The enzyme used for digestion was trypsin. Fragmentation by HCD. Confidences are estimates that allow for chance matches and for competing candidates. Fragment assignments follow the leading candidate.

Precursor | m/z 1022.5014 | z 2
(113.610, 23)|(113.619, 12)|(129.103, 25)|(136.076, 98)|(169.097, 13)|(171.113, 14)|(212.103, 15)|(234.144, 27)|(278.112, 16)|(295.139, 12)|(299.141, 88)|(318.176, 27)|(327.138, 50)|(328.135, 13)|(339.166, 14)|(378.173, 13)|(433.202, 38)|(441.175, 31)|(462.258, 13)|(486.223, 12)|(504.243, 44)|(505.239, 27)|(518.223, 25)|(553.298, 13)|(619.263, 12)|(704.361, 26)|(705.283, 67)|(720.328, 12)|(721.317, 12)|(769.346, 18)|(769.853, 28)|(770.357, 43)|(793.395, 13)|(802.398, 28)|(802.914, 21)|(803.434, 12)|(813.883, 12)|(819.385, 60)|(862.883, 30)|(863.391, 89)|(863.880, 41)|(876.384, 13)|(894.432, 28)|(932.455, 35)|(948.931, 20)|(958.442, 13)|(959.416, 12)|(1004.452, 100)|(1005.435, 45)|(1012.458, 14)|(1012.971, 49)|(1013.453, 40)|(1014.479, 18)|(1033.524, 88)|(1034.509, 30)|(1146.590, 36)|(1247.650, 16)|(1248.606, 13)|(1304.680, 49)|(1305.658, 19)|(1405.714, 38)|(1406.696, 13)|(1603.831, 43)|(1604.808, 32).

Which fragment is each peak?
y2	234.14
y4	462.26
y6	704.36
y7	819.39
y8	932.46
y9	1033.52
y10	1146.59
y11	1247.65
y12	1304.68
y13	1405.71
y15	1603.83
y15^2+	802.40
b2	327.14
b3	441.18
y1-H2O	129.10
y15-H2O^2+	793.40
a2	299.14
immonium Y	136.08

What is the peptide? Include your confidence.
YYNPTTGTITIDNQDISK, very strong

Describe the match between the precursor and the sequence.
Calculated m/z 1022.4971 implies an error of +4.2 ppm.